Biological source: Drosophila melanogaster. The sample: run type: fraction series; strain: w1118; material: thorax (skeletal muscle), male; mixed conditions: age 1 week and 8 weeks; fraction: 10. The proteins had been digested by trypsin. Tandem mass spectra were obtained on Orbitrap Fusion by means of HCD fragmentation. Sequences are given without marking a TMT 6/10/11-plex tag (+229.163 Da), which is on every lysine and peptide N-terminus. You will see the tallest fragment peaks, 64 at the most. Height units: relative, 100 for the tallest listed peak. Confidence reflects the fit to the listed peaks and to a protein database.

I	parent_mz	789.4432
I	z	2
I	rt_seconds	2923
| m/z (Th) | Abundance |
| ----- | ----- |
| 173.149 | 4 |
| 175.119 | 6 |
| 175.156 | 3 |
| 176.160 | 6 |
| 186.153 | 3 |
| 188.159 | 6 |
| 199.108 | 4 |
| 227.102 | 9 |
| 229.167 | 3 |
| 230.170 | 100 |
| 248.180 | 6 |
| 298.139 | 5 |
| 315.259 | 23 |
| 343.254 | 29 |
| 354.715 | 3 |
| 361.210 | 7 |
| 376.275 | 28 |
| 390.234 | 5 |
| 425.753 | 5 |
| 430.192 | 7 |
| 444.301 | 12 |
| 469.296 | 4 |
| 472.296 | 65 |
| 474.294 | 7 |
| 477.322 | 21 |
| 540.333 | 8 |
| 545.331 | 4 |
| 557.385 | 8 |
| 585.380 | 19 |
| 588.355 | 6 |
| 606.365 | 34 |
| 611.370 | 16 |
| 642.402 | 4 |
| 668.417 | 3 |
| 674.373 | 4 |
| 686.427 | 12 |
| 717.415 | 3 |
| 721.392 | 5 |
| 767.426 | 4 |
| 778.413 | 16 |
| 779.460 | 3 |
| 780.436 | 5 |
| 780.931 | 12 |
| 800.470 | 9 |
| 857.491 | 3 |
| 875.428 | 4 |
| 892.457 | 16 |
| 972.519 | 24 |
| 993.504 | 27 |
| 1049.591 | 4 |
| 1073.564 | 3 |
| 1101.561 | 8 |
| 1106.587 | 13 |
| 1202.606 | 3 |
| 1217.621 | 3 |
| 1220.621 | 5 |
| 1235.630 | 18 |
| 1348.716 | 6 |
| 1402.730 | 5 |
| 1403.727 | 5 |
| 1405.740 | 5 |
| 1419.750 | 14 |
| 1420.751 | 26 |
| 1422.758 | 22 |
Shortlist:
1. IEITNGDETK: 0.99
Modifications: only the fixed ones
Elemental formula: C62[13C]8H118N14[15N]2O24
Mass error: +0.3 ppm
From protein: Nuclear pore membrane glycoprotein 210 (Gp210, A1Z6H7)
Organism: Drosophila melanogaster
Observed mass: 1576.872 Da
Stretches of unproven order: none
Annotated peaks: {"y1": 376.275, "y2": 477.322, "y3": 606.365, "y4": 721.392, "y5": 778.413, "y6": 892.457, "y7": 993.504, "y8": 1106.587, "y9": 1235.630, "b1": 343.254, "b2": 472.296, "b3": 585.380, "b4": 686.427, "b5": 800.470, "b6": 857.491, "b7": 972.519, "b8": 1101.561, "b9": 1202.606, "y3-H2O": 588.355, "y6-NH3": 875.428, "y9-H2O": 1217.621, "b4-H2O": 668.417, "a1": 315.259, "a2": 444.301, "a3": 557.385, "a8": 1073.564, "parent-H2O++": 780.436, "parent-NH3++": 780.931, "intact tag": 230.170}